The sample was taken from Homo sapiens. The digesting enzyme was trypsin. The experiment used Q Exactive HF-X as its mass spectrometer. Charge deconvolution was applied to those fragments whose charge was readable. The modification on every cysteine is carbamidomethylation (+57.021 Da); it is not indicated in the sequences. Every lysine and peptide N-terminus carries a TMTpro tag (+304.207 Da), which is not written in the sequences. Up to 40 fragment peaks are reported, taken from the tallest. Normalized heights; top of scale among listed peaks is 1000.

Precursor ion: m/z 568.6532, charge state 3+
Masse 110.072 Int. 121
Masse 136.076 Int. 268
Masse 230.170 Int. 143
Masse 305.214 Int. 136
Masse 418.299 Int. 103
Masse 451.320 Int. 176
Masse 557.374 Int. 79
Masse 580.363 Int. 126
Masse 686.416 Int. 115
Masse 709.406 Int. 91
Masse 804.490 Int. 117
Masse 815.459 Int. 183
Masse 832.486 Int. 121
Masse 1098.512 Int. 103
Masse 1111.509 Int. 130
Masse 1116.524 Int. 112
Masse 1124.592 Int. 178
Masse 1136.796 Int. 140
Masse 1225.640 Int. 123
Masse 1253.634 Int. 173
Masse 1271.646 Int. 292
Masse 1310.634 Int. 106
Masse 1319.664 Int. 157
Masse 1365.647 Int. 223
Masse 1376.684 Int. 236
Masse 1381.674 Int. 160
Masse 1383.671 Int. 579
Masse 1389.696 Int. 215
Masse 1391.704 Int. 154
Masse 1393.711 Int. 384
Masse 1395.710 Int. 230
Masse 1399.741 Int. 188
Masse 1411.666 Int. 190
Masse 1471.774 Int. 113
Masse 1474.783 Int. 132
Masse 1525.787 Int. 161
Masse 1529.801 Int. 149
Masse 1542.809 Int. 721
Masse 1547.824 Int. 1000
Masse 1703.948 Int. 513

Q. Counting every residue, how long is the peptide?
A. The peptide is 8 residues long.

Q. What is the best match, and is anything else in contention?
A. IREEYEEK
Confidence: high, 99%

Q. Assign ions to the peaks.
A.
- 451.320: y1
- 580.363: y2
- 709.406: y3
- 418.299: b1
- 832.486: b4
- 1124.592: b6
- 1253.634: b7
- 557.374: b2-NH3
- 686.416: b3-NH3
- 815.459: b4-NH3
- 804.490: a4
- 1225.640: a7
- 1703.948: precursor
- 136.076: imm(Y)
- 305.214: cleaved tag

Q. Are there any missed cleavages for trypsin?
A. Missed cleavages: 1; C-terminal to R2.

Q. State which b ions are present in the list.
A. b1, b4, b6 and b7.

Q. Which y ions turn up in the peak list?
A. y1, y2 and y3.